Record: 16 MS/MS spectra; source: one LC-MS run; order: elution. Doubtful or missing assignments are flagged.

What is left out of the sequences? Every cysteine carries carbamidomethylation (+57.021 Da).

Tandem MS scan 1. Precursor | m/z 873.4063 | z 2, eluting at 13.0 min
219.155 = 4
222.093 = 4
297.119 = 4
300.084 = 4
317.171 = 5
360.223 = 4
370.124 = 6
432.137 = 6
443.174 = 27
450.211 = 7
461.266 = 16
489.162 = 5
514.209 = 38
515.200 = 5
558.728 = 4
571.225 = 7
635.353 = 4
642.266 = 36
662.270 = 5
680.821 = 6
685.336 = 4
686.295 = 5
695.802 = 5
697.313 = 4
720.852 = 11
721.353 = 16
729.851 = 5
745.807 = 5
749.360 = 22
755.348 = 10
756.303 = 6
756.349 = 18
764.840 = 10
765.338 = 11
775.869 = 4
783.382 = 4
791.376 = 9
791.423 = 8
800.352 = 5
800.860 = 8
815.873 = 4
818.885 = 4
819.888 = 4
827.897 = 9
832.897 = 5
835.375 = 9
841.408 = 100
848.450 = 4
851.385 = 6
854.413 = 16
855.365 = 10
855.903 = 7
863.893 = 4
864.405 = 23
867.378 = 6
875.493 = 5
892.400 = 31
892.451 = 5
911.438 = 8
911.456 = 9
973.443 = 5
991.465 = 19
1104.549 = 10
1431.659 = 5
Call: TM(+15.99)GHAGAIVGGSDDTAAAK, near certain, 99%
Elemental formula: C70H116N22O28S
Peak assignments: 360.223 is y4 | 461.266 is y5 | 835.375 is y9 | 892.400 is y10 | 991.465 is y11 | 1104.549 is y12 | 720.852 is y16++ | 749.360 is y17++ | 443.174 is b4 | 514.209 is b5 | 571.225 is b6 | 642.266 is b7 | 755.348 is b8 | 854.413 is b9 | 911.438 is b10 | 764.840 is b17++ | 800.352 is b18++ | 973.443 is y11-H2O | 450.211 is b5-CH4SO | 841.408 is precursor-CH4SO++ | 864.405 is precursor-H2O++ | 721.353 is y16++ 13C | 765.338 is b17++ 13C | 800.860 is b18++ 13C

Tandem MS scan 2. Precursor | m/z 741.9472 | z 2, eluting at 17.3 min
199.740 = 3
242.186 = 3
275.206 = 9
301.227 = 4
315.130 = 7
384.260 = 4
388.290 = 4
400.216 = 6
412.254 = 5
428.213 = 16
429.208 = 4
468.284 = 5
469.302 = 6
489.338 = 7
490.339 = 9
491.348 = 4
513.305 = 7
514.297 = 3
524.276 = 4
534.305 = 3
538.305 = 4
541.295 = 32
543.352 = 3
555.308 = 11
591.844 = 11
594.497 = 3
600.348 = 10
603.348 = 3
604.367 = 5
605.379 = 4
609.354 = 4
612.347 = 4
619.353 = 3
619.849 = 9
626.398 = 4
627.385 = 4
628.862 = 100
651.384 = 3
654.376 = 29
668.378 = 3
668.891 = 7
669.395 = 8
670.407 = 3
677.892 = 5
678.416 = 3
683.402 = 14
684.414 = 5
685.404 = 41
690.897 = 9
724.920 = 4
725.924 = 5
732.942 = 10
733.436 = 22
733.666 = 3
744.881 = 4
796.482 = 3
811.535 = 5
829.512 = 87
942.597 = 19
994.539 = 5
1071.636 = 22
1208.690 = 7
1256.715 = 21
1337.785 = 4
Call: IIGQEIPKDTIKK, near certain, 99%
Elemental formula: C67H119N17O20
Peak assignments: 275.206 is y2 | 388.290 is y3 | 489.338 is y4 | 604.367 is y5 | 829.512 is y7 | 942.597 is y8 | 1071.636 is y9 | 600.348 is y10++ | 1256.715 is y11 | 628.862 is y11++ | 685.404 is y12++ | 412.254 is b4 | 541.295 is b5 | 654.376 is b6 | 1208.690 is b11 | 668.891 is b12++ | 591.844 is y10-NH3++ | 619.849 is y11-H2O++ | 524.276 is b5-NH3 | 384.260 is a4 | 513.305 is a5 | 732.942 is precursor-H2O++ | 733.436 is precursor-NH3++ | 242.186 is int IK | 315.130 is int GQE | 428.213 is int IGQE | 555.308 is int PKDTI | 683.402 is int PKDTIK | 669.395 is b12++ 13C

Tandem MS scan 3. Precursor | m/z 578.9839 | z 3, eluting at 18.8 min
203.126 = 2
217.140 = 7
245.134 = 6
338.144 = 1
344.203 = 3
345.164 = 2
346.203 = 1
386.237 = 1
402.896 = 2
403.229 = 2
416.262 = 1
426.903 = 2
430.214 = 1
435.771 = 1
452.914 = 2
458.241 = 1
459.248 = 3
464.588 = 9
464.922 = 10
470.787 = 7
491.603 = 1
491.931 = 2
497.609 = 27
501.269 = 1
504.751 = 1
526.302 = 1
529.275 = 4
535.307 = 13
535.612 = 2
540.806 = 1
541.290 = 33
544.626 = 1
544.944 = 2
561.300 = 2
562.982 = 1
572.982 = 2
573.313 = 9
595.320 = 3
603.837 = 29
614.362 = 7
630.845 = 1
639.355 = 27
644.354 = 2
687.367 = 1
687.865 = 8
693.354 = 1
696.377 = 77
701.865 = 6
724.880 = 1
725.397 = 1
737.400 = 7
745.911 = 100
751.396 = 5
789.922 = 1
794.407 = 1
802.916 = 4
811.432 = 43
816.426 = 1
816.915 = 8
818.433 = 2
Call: IMVNAHEAVRPTGIAR, near certain, 99%
Elemental formula: C74H127N25O21S
Peak assignments: 416.262 is y4 | 614.362 is y6 | 470.787 is y9++ | 535.307 is y10++ | 603.837 is y11++ | 639.355 is y12++ | 696.377 is y13++ | 464.588 is y13+++ | 745.911 is y14++ | 497.609 is y14+++ | 811.432 is y15++ | 541.290 is y15+++ | 245.134 is b2 | 344.203 is b3 | 458.241 is b4 | 529.275 is b5 | 561.300 is b10++ | 526.302 is y10-H2O++ | 595.320 is y11-NH3++ | 630.845 is y12-NH3++ | 687.367 is y13-H2O++ | 687.865 is y13-NH3++ | 737.400 is y14-NH3++ | 802.916 is y15-NH3++ | 217.140 is a2 | 572.982 is precursor-H2O+++ | 573.313 is precursor-NH3+++ | 338.144 is int AHE | 464.922 is y13+++ 13C

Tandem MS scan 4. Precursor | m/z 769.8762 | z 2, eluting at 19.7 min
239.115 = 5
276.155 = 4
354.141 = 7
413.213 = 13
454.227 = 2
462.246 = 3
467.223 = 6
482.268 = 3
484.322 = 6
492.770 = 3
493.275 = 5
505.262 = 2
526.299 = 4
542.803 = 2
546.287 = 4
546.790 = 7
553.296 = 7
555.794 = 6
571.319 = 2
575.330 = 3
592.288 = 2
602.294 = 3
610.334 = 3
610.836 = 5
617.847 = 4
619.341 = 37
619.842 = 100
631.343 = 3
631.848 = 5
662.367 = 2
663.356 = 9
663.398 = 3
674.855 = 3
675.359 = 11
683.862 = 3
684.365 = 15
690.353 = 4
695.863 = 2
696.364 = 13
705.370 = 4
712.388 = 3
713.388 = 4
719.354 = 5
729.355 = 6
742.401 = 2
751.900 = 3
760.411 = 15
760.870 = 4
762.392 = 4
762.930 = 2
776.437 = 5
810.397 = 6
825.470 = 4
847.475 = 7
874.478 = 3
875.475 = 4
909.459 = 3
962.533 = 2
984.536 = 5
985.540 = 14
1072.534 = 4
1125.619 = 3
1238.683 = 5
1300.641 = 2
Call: THDIYVFASDDKK, very likely, 90%
Elemental formula: C69H103N17O23
Peak assignments: 505.262 is y4 | 592.288 is y5 | 810.397 is y7 | 909.459 is y8 | 1072.534 is y9 | 1300.641 is y11 | 719.354 is y12++ | 239.115 is b2 | 354.141 is b3 | 467.223 is b4 | 729.355 is b6 | 760.870 is precursor-H2O++

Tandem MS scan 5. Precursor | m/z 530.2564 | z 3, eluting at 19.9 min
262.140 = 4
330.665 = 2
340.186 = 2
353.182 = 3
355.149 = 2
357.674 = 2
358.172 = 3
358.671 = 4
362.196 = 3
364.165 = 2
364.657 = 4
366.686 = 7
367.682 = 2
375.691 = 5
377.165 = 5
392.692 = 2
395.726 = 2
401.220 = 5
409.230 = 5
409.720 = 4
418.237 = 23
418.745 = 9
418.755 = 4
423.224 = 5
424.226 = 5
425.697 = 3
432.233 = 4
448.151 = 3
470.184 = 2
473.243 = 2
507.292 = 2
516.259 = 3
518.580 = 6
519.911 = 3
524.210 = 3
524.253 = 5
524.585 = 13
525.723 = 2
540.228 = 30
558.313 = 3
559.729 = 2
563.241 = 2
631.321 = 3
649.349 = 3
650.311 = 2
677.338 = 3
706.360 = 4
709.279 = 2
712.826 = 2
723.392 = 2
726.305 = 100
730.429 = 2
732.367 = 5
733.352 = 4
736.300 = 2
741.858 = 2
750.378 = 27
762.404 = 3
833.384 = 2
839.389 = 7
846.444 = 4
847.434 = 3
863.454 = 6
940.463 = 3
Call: KKDYNTIWYDDK, very likely, 90%
Elemental formula: C73H105N17O23
Peak assignments: 262.140 is y2 | 377.165 is y3 | 540.228 is y4 | 726.305 is y5 | 839.389 is y6 | 750.378 is b6 | 375.691 is b6++ | 863.454 is b7 | 432.233 is b7++ | 709.279 is y5-NH3 | 631.321 is b5-H2O | 732.367 is b6-H2O | 733.352 is b6-NH3 | 366.686 is b6-H2O++ | 423.224 is b7-H2O++ | 712.826 is b11-H2O++ | 524.253 is precursor-H2O+++ | 524.585 is precursor-NH3+++ | 401.220 is int TIW

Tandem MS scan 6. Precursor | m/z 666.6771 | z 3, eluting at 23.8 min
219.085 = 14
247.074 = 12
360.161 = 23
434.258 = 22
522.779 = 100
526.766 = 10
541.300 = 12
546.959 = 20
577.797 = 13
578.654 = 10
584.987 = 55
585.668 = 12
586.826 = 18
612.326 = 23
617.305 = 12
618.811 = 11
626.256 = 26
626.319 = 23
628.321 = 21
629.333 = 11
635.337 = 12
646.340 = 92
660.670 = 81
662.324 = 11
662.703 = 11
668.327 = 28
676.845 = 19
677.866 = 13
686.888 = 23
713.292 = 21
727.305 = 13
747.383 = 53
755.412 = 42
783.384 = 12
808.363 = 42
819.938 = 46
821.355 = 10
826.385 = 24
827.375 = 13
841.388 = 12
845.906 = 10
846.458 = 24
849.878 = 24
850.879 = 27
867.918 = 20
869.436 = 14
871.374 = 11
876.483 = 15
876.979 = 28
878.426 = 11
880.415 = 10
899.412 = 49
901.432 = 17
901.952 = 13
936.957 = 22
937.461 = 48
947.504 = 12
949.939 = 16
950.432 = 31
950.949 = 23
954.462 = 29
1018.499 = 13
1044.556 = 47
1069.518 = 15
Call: DMIEHSLKPTVTPDTSVK, near certain, 99%
Elemental formula: C86H144N22O30S
Peak assignments: 434.258 is y4 | 646.340 is y6 | 747.383 is y7 | 846.458 is y8 | 947.504 is y9 | 1044.556 is y10 | 522.779 is y10++ | 586.826 is y11++ | 686.888 is y13++ | 755.412 is y14++ | 819.938 is y15++ | 546.959 is y15+++ | 876.483 is y16++ | 247.074 is b2 | 360.161 is b3 | 626.256 is b5 | 713.292 is b6 | 826.385 is b7 | 954.462 is b8 | 626.319 is b11++ | 676.845 is b12++ | 628.321 is y6-H2O | 808.363 is b7-H2O | 937.461 is b8-NH3 | 668.327 is b12-NH3++ | 867.918 is b16-H2O++ | 660.670 is precursor-H2O+++ | 876.979 is y16++ 13C

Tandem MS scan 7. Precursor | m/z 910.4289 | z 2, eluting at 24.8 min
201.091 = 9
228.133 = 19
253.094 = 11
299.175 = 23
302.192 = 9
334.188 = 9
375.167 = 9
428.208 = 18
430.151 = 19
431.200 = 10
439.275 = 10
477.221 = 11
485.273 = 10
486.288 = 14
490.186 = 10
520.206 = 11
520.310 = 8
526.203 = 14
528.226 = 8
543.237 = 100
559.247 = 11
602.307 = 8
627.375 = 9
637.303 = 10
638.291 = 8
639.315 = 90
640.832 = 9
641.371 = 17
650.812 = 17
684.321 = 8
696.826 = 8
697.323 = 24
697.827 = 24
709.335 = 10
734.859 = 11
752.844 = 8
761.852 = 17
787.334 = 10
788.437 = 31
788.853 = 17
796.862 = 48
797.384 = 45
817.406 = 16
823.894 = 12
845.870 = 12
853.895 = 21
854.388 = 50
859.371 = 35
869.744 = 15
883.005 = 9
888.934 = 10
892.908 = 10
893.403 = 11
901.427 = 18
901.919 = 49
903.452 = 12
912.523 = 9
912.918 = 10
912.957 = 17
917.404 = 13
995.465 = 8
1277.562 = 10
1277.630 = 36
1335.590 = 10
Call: INAEDPYNDFRPSPGK, near certain, 99%
Elemental formula: C80H118N22O27
Peak assignments: 485.273 is y5 | 641.371 is y6 | 788.437 is y7 | 903.452 is y8 | 1277.630 is y11 | 639.315 is y11++ | 696.826 is y12++ | 796.862 is y14++ | 853.895 is y15++ | 228.133 is b2 | 299.175 is b3 | 428.208 is b4 | 543.237 is b5 | 917.404 is b8 | 1335.590 is b11 | 752.844 is y13-NH3++ | 901.427 is precursor-H2O++ | 901.919 is precursor-NH3++ | 375.167 is int PYN | 430.151 is int NAED

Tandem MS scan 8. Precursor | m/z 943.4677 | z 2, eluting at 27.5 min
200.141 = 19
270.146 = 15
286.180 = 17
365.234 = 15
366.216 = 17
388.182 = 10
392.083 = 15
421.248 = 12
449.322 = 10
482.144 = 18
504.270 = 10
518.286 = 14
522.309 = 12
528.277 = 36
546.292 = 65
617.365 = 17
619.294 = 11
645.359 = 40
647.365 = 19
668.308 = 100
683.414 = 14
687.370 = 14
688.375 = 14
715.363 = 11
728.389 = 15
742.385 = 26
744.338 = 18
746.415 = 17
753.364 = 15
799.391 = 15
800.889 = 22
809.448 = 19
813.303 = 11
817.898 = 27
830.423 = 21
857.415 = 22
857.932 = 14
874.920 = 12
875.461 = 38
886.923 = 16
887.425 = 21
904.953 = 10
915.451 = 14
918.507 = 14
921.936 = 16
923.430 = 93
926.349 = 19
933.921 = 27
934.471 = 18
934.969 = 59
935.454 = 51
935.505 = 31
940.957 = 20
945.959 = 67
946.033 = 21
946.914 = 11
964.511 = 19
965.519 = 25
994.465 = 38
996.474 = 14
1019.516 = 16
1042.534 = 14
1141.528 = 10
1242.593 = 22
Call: ATIINDSEGKDYGTVFR, near certain, 99%
Elemental formula: C82H128N22O29
Peak assignments: 421.248 is y3 | 522.309 is y4 | 742.385 is y6 | 857.415 is y7 | 1042.534 is y9 | 744.338 is y13++ | 800.889 is y14++ | 286.180 is b3 | 715.363 is b7 | 687.370 is a7 | 934.471 is precursor-H2O++ | 934.969 is precursor-NH3++

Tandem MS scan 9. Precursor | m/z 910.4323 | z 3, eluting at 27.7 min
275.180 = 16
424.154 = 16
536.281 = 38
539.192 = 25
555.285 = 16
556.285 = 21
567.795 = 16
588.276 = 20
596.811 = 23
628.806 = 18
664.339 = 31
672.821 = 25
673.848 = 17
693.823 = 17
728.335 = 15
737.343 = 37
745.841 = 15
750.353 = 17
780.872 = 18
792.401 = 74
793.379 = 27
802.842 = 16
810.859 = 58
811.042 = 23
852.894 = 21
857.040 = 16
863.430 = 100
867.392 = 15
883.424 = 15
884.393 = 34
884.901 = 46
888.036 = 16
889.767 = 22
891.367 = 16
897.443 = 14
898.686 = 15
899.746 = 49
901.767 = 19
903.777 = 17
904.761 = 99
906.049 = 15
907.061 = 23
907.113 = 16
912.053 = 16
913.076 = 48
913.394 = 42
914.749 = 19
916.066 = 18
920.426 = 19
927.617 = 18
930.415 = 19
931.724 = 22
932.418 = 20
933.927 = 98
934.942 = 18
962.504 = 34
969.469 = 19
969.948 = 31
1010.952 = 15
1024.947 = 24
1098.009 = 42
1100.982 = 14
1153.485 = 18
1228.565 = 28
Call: FIETPKQDEAANEM(+15.99)FVAQQNFQK, very likely, 90%
Elemental formula: C120H181N31O40S
Peak assignments: 536.281 is y4 | 664.339 is y5 | 792.401 is y6 | 863.430 is y7 | 962.504 is y8 | 555.285 is y9++ | 628.806 is y10++ | 750.353 is y12++ | 672.821 is b12++ | 737.343 is b13++ | 810.859 is b14++ | 884.393 is b15++ | 933.927 is b16++ | 596.811 is y10-CH4SO++ | 728.335 is b13-H2O++ | 904.761 is precursor-NH3+++ | 424.154 is int EM(+15.99)F | 884.901 is b15++ 13C

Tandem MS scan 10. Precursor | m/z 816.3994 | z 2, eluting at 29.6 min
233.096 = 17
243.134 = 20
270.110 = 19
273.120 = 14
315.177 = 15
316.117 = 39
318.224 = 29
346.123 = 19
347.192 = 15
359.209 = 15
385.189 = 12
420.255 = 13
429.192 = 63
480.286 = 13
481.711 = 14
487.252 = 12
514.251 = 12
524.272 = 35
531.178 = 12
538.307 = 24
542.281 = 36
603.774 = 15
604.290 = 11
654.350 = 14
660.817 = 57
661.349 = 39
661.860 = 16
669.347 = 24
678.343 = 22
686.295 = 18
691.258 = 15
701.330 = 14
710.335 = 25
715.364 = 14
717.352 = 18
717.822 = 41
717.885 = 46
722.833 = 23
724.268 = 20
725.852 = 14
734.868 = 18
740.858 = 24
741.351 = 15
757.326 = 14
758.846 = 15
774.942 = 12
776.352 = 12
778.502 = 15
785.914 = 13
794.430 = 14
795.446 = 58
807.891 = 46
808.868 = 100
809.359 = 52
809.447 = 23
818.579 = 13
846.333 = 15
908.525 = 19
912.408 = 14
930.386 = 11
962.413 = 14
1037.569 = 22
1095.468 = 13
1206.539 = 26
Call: YNTESEIHQLIER, very likely, 90%
Elemental formula: C70H110N20O25
Peak assignments: 795.446 is y6 | 908.525 is y7 | 1037.569 is y8 | 734.868 is y12++ | 724.268 is b6 | 669.347 is y11-NH3++ | 725.852 is y12-H2O++ | 807.891 is precursor-NH3++

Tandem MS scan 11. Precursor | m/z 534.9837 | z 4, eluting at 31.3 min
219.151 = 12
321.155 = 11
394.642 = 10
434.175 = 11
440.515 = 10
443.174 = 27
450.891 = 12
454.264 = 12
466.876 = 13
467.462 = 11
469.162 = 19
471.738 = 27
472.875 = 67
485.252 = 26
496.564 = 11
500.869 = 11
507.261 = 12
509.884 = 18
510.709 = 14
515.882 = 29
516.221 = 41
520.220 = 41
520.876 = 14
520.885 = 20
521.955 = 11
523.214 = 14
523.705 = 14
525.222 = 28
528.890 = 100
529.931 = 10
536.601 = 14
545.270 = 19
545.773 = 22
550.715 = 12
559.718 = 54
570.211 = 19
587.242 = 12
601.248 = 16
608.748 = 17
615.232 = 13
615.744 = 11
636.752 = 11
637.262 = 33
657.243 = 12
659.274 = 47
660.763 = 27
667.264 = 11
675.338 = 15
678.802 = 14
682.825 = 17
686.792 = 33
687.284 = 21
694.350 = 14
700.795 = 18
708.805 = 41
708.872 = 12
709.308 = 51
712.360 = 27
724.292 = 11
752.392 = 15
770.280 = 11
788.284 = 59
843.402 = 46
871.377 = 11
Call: SMTHTDDPYFVMEEHLGK, very likely, 90%
Elemental formula: C93H137N23O31S2
Peak assignments: 712.360 is y6 | 843.402 is y7 | 471.738 is y8++ | 545.270 is y9++ | 675.338 is y11++ | 788.284 is b7 | 394.642 is b7++ | 443.174 is b8++ | 694.350 is y6-H2O | 770.280 is b7-H2O | 434.175 is b8-H2O++ | 545.773 is y9++ 13C

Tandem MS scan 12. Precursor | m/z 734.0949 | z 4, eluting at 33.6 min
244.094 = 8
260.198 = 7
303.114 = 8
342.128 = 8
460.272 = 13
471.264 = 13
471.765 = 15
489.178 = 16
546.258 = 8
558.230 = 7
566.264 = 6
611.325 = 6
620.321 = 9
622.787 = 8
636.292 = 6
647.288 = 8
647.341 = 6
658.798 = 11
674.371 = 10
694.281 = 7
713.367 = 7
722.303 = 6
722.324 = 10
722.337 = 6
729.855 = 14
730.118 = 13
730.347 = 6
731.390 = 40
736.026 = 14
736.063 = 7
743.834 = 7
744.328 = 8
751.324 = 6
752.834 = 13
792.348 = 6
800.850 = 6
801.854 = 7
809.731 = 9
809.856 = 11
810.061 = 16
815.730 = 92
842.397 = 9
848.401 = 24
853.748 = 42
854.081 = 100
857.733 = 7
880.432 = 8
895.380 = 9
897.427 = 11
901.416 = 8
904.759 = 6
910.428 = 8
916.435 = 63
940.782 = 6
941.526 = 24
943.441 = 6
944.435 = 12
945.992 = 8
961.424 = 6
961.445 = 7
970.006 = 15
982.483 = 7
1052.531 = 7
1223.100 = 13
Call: DAGMNPEDVDHINTHGTSTPLGDVAELK, very likely, 90%
Elemental formula: C122H193N35O47S
Peak assignments: 260.198 is y2 | 460.272 is y4 | 674.371 is y6 | 731.390 is y7 | 941.526 is y9 | 471.264 is y9++ | 1052.531 is y20++ | 1223.100 is y23++ | 815.730 is y23+++ | 853.748 is y24+++ | 897.427 is y25+++ | 916.435 is y26+++ | 244.094 is b3 | 489.178 is b5 | 792.348 is b23+++ | 303.114 is int GMN | 342.128 is int PED | 471.765 is y9++ 13C | 854.081 is y24+++ 13C

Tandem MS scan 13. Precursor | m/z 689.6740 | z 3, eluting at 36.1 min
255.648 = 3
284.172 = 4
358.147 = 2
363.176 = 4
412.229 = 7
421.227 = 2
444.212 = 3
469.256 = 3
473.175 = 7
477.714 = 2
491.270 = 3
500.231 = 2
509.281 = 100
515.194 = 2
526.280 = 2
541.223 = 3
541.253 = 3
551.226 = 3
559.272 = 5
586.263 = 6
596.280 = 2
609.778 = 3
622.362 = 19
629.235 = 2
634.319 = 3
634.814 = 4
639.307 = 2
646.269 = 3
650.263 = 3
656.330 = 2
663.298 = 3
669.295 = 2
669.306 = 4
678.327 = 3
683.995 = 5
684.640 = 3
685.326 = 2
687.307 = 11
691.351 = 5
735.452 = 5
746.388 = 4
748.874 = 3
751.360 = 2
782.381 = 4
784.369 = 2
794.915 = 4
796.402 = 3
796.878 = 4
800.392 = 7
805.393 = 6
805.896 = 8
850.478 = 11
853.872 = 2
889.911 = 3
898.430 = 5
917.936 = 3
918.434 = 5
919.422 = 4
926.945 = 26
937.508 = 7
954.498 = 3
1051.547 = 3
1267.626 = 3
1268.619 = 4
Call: TLGWNDISENSDLLPAGHK, toss-up, 50%; TLGWNDISENSDLIPAGHK, toss-up, 50%
I/L variants: identical fragment masses.
Peak assignments under the best match: 284.172 is y2 | 412.229 is y4 | 509.281 is y5 | 622.362 is y6 | 735.452 is y7 | 850.478 is y8 | 937.508 is y9 | 469.256 is y9++ | 1051.547 is y10 | 526.280 is y10++ | 1267.626 is y12 | 634.319 is y12++ | 805.393 is y15++ | 898.430 is y16++ | 926.945 is y17++ | 687.307 is b6 | 800.392 is b7 | 796.878 is y15-NH3++ | 889.911 is y16-NH3++ | 917.936 is y17-H2O++ | 918.434 is y17-NH3++ | 669.295 is b6-H2O | 782.381 is b7-H2O | 683.995 is precursor-NH3+++ | 363.176 is int PAGH | 473.175 is int GWND | 805.896 is y15++ 13C | 1268.619 is y12 13C

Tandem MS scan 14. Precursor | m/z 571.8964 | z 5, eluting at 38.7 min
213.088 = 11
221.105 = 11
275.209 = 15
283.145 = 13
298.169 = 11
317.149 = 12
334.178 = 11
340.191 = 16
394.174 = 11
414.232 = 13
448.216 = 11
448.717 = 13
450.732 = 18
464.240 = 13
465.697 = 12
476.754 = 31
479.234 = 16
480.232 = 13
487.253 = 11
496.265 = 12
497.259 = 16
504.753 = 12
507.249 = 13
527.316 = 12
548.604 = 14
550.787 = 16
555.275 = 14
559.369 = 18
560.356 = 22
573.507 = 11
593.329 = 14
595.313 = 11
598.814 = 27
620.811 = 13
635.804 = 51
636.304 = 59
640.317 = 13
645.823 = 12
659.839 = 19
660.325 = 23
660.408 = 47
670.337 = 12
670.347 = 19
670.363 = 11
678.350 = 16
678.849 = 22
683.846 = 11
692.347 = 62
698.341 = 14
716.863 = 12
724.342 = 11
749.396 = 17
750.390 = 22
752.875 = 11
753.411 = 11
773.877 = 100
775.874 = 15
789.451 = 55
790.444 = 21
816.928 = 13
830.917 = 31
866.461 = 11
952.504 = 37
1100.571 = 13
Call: YIGLKDENTHFLDLPFYETGQVKK, very likely, 90%
Elemental formula: C133H199N31O39
Peak assignments: 275.209 is y2 | 660.408 is y6 | 789.451 is y7 | 952.504 is y8 | 476.754 is y8++ | 598.814 is y10++ | 334.178 is b3 | 773.877 is b13++ | 414.232 is int GLKD

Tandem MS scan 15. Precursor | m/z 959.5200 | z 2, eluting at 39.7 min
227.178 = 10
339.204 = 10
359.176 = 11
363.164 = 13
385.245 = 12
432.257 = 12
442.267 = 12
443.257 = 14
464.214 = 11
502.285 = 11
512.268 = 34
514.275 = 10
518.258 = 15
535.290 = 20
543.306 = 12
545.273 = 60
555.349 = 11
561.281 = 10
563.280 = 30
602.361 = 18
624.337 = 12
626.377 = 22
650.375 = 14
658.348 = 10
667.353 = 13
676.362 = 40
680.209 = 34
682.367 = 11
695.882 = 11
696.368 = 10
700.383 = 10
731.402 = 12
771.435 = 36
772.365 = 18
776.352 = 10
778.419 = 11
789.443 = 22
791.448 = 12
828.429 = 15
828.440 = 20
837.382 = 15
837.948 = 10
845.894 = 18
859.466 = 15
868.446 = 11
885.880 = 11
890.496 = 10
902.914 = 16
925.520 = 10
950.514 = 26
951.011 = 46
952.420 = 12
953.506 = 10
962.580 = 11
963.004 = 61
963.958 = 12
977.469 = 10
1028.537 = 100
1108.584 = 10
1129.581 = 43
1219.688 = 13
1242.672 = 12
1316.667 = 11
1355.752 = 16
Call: AYGATVILTPAEEGIIGSR, near certain, 99%
Elemental formula: C85H140N22O28
Peak assignments: 432.257 is y4 | 602.361 is y6 | 731.402 is y7 | 1028.537 is y10 | 1129.581 is y11 | 1242.672 is y12 | 1355.752 is y13 | 363.164 is b4 | 464.214 is b5 | 563.280 is b6 | 676.362 is b7 | 789.443 is b8 | 890.496 is b9 | 1316.667 is b13 | 545.273 is b6-H2O | 658.348 is b7-H2O | 771.435 is b8-H2O | 535.290 is a6 | 950.514 is precursor-H2O++ | 951.011 is precursor-NH3++ | 385.245 is int ATVI

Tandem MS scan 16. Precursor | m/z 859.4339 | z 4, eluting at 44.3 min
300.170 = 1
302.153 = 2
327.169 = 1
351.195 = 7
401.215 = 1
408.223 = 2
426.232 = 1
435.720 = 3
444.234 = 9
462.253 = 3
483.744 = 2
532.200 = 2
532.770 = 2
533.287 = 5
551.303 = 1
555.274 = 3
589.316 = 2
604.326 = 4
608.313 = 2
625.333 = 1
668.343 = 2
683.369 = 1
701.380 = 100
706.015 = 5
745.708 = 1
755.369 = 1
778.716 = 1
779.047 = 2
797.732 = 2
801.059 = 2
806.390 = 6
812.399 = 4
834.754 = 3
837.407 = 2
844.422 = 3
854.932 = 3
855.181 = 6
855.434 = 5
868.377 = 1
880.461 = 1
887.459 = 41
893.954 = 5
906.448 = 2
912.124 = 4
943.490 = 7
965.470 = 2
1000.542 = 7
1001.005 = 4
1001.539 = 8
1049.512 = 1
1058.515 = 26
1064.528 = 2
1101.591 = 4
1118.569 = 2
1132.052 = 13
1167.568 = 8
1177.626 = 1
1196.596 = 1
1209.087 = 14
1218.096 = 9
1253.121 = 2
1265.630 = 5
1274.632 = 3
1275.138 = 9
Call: TQALGHLEDVIASSGHGLVDDFATLWPAASVEK, near certain, 99%
Elemental formula: C153H236N40O50
Peak assignments: 462.253 is y4 | 533.287 is y5 | 604.326 is y6 | 701.380 is y7 | 351.195 is y7++ | 887.459 is y8 | 444.234 is y8++ | 1000.542 is y9 | 1101.591 is y10 | 551.303 is y10++ | 608.313 is b6 | 965.470 is b9 | 1064.528 is b10 | 532.770 is b10++ | 1177.626 is b11 | 589.316 is b11++ | 668.343 is b13++ | 837.407 is b17++ | 893.954 is b18++ | 943.490 is b19++ | 1001.005 is b20++ | 1058.515 is b21++ | 706.015 is b21+++ | 1132.052 is b22++ | 1167.568 is b23++ | 778.716 is b23+++ | 1218.096 is b24++ | 812.399 is b24+++ | 1274.632 is b25++ | 912.124 is b26+++ | 683.369 is y7-H2O | 435.720 is y8-NH3++ | 1049.512 is b21-H2O++ | 1209.087 is b24-H2O++ | 1265.630 is b25-H2O++ | 854.932 is precursor-H2O++++ | 855.181 is precursor-NH3++++ | 300.170 is int LW | 401.215 is int TLW | 426.232 is int PAASV | 555.274 is int PAASVE | 779.047 is b23+++ 13C | 855.434 is precursor-NH3++++ 13C | 1001.539 is y9 13C | 1275.138 is b25++ 13C

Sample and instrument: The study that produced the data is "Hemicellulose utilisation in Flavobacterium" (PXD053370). This sample is of Flavobacterium sp. F52 origin. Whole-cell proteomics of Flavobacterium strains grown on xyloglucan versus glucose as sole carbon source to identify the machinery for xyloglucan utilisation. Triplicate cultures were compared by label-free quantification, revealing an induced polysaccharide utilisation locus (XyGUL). Sample conditions: strain: DSM2064 (UW101); material: whole cells; medium: minimal A medium with xyloglucan. Protease: trypsin. The measurements were made on Orbitrap Fusion.